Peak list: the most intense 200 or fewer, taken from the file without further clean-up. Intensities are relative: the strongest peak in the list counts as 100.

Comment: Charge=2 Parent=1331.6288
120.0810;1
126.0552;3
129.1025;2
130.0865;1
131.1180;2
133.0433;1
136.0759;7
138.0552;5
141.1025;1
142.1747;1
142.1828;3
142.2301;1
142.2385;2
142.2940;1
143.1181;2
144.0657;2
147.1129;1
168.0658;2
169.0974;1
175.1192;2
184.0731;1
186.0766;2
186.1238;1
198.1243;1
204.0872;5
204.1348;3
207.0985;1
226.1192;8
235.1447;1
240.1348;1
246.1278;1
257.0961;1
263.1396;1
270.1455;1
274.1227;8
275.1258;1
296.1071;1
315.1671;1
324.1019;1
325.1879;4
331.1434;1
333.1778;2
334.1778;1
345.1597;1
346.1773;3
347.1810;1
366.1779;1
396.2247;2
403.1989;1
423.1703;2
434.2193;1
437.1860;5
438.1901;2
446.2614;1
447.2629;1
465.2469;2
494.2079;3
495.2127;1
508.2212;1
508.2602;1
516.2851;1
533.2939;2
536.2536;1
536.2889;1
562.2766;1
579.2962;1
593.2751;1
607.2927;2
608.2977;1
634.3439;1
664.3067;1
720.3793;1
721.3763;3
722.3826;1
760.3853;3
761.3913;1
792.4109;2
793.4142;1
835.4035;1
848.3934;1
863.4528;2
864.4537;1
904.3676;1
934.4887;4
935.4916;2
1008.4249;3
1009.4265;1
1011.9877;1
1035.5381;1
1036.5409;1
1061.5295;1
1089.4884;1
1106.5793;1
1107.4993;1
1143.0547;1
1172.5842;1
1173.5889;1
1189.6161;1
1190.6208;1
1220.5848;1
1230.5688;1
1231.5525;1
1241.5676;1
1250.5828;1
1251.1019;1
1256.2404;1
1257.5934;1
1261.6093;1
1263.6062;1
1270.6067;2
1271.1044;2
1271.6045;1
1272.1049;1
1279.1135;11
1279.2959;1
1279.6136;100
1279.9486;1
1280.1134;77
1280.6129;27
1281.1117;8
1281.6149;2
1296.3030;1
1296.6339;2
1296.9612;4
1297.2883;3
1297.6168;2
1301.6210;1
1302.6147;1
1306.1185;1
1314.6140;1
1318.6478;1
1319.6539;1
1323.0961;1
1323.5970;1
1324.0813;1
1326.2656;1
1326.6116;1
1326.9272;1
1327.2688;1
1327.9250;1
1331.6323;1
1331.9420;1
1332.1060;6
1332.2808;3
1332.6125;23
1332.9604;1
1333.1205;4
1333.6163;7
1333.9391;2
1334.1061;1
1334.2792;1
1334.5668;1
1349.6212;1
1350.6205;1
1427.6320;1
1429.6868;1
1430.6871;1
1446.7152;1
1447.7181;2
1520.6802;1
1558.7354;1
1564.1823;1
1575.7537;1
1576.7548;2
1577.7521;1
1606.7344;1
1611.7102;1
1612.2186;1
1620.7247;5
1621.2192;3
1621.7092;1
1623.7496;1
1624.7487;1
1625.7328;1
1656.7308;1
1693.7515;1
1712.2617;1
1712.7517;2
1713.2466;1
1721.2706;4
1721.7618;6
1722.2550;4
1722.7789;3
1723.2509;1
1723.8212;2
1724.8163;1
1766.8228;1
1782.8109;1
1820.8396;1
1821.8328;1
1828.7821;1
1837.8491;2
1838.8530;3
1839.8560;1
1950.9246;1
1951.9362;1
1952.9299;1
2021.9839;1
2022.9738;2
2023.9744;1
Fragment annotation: 147.1129 y1 +K, 333.1778 y2 +E(cam), 446.2614 y3 +L, 533.2939 y4 +S, 634.3439 y5 +T, 721.3763 y6 +S, 792.4109 y7 +A, 863.4528 y8 +A, 934.4887 y9 +A, 1035.5381 y10 +T, 274.1227 b2 +LC(cam), 437.1860 b3 +Y, 536.2536 b4 +V, 607.2927 b5 +A, 720.3793 b6 +L, 835.4035 b7 +D, 129.1025 y1-H2O, 130.0865 y1-NH3, 315.1671 y2-H2O, 246.1278 a2, 508.2602 a4, 579.2962 a5, 1331.6323 precursor^2, 120.0810 imm. F, 133.0433 imm. C(cam), 136.0759 imm. Y, 275.1258 b2 isotope, 334.1778 y2 isotope, 438.1901 b3 isotope, 447.2629 y3 isotope, 608.2977 b5 isotope, 722.3826 y6 isotope, 793.4142 y7 isotope, 864.4537 y8 isotope, 935.4916 y9 isotope, 1036.5409 y10 isotope
Suggested sequence: LC(cam)YVALDFEQEMQTAAASTSLE(cam)K
Chance of being right: 70%
Other possibilities: LC(cam)YVALDFEQEMQTAAASTSLEK(cam) (prob. 5%)
Positional isomers that this scan does not fully resolve.

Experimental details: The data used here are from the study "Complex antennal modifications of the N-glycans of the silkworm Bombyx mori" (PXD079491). Origin (species): Bombyx mori. The study characterises the N-glycome and N-glycoproteome of the silkworm Bombyx mori larvae and pupae, including virus-susceptible and virus-resistant strains, and finds glucuronylated and phosphorylcholine-modified glycans. The deposited run is a HILIC-enriched tryptic glycopeptide sample used to identify which proteins carry these glycans. Experimental condition: extract: HILIC glycopeptide enrichment, trypsin in-solution digest. Digestion protease: trypsin. Tandem mass spectra were obtained on Q Exactive HF by means of HCD fragmentation.